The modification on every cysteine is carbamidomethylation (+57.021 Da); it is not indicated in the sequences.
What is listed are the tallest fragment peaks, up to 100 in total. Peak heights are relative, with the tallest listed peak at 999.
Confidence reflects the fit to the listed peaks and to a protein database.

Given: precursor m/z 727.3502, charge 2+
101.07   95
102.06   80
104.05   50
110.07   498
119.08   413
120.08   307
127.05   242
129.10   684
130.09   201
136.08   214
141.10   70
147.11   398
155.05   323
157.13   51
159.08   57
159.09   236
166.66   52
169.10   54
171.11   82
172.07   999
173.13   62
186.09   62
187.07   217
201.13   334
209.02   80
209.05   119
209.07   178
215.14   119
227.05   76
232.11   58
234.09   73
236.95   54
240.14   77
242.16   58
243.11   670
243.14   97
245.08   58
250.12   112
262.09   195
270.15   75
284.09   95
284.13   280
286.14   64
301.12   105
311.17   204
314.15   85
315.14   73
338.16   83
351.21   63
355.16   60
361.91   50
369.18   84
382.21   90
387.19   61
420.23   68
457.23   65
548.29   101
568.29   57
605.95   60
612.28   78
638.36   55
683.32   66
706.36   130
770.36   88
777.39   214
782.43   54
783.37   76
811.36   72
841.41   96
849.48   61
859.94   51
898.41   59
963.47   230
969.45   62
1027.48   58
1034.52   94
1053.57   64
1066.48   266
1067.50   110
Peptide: GNALAWASAGGM[Oxidation]GFK
Posterior probability: 99%
Modified residues: oxidation on M12 | Theoretical neutral mass: 1452.6820 Da | Precursor error: +2.7 ppm | Neutral mass: 1452.686 Da
Marked peaks:
immonium M: 104.05
immonium F: 120.08
y1-H2O: 129.10
y1-NH3: 130.09
y1: 147.11
b2-NH3: 155.05
immonium W: 159.09
b2: 172.07
AGG internal: 186.09
b3: 243.11
GGM[Oxidation] internal: 262.09
y3: 351.21
y6-CH4SO: 548.29
y6: 612.28
y7: 683.32
y8-CH4SO: 706.36
y8: 770.36
y9-CH4SO: 777.39
y9: 841.41
y10-CH4SO: 963.47
y10: 1027.48
y11-CH4SO: 1034.52

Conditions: Species sampled: Borreliella burgdorferi.